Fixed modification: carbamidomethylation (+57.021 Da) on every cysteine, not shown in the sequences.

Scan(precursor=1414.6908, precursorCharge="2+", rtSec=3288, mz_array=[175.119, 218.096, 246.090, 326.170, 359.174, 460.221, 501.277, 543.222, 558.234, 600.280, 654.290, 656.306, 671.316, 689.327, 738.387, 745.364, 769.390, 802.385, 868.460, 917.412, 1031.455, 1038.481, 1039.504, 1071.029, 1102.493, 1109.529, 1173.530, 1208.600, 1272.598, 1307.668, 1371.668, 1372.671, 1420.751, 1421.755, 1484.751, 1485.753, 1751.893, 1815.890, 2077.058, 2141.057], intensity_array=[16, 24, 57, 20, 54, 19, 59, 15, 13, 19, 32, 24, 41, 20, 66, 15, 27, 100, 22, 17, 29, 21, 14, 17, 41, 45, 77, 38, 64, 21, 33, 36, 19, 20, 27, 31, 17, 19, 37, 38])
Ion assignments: 175.119 [y1], 501.277 [y4], 745.364 [y6], 802.385 [y7], 917.412 [y8], 1031.455 [y9], 1102.493 [y10], 1173.530 [y11], 1272.598 [y12], 1371.668 [y13], 1484.751 [y14], 246.090 [b2], 359.174 [b3], 460.221 [b4], 689.327 [b7], 738.387 [y7-CH4SO], 1109.529 [y11-CH4SO], 1208.600 [y12-CH4SO], 1307.668 [y13-CH4SO], 1420.751 [y14-CH4SO], 600.280 [b6-H2O], 671.316 [b7-H2O], 218.096 [a2], 326.170 [int. PLD], 543.222 [int. PLDGC], 656.306 [int. PLDGCI], 1372.671 [y13 isotope], 1421.755 [y14-CH4SO isotope], 1485.753 [y14 isotope]
Candidates:
#1 NMITGTAPLDGCILVVAANDGPM[+15.9949]PQTR, 99%
Mods: oxidation on M23; Calculated mass: 2827.3667 Da; Mass error: +0.1 ppm; Intensity explained: 80%; Bonds covered: 15 of 26; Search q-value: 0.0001; Species: Homo sapiens; Observed mass: 2827.367 Da; Order not fixed by the main ion series: N1-M2, G5-A7, P8-I13, P22-M23, P24-T26

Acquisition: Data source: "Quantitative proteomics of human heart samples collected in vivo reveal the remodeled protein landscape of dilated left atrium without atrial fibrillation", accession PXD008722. Species sampled: Homo sapiens. Experimental condition: material: right atrium biopsy; clinical group: mitral valve regurgitation; fraction: 2. Protease used: trypsin. MS instrument: Q Exactive | fragmentation: HCD.